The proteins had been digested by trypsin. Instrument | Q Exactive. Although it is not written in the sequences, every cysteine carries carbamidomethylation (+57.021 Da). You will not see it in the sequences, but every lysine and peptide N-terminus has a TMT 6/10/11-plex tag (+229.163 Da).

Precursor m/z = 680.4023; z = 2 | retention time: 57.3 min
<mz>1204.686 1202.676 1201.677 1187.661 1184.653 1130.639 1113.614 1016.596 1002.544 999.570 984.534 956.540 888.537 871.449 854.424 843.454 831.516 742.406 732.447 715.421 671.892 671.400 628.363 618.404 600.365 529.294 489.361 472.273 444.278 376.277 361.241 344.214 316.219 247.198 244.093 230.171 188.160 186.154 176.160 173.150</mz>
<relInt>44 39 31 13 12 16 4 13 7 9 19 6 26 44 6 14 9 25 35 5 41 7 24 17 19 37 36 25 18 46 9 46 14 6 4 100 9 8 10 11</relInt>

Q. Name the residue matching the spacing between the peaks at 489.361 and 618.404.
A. For a gap of 129.043, the match is glutamate (E), with residue mass 129.043.

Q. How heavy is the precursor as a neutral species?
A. Evaluating 2 × (m/z − 1.00728) gives 1358.790 Da.

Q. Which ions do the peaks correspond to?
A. 230.171 [cleaved tag], 376.277 [y(1)], 344.214 [b(1)], 871.449 [b(6)], 671.892 [parent-NH3++], 529.294 [b(3)], 489.361 [y(2)], 732.447 [y(4)], 888.537 [y(6)], 472.273 [b(2)], 742.406 [b(5)], 628.363 [b(4)], 984.534 [b(7)], 600.365 [a(4)], 444.278 [a(2)], 618.404 [y(3)], 843.454 [a(6)], 316.219 [a(1)], 1016.596 [y(7)], 831.516 [y(5)], 999.570 [y(7)-NH3], 671.400 [parent-H2O++], 956.540 [a(7)], 854.424 [b(6)-NH3], 715.421 [y(4)-NH3], 244.093 [internal NE]

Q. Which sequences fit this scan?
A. NQGVNELK (confidence 99%)

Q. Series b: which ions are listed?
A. b1, b2, b3, b4, b5, b6 and b7.

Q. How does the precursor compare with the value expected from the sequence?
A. From the calculated m/z, 680.4035, an error of -1.7 ppm follows.